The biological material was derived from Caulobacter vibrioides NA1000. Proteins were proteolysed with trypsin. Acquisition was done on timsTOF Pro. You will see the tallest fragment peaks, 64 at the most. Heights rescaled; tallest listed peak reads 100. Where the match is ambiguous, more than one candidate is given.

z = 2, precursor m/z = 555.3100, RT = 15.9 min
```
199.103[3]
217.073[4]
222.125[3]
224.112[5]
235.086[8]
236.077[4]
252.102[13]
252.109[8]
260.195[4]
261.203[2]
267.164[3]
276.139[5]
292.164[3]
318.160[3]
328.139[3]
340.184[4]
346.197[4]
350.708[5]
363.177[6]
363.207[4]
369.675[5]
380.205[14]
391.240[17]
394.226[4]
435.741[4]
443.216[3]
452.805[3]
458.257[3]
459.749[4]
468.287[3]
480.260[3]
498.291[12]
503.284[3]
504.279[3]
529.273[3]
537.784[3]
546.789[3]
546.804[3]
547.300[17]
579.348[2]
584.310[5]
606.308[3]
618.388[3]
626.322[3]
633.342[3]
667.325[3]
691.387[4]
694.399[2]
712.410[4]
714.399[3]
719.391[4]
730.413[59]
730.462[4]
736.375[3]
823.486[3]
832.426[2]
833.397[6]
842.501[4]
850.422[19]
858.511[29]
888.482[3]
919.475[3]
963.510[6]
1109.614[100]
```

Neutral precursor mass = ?
Using (m/z − 1.00728) × 2, the mass is 1108.605 Da.

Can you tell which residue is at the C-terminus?
Residue: lysine (K).

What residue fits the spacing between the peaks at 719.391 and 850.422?
The gap comes to 131.031. The residue that fits is methionine (M), residue mass 131.040.

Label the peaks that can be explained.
{"y2 +LK": 260.195, "y3 +M": 391.240, "y6 +PEI": 730.413, "y7 +K": 858.511, "y8++ +H": 498.291, "b2 +NH": 252.109, "b3 +K": 380.205, "b5 +PE": 606.308, "b6 +I": 719.391, "b7 +M": 850.422, "b8 +L": 963.510, "y6-H2O": 712.410, "b2-NH3": 235.086, "b3-NH3": 363.177, "b7-H2O": 832.426, "b7-NH3": 833.397, "a2": 224.112, "a6": 691.387, "precursor-NH3++": 546.804, "precursor": 1109.614, "int PEIML": 584.310}

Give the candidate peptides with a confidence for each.
NHKPEIMLK (firm)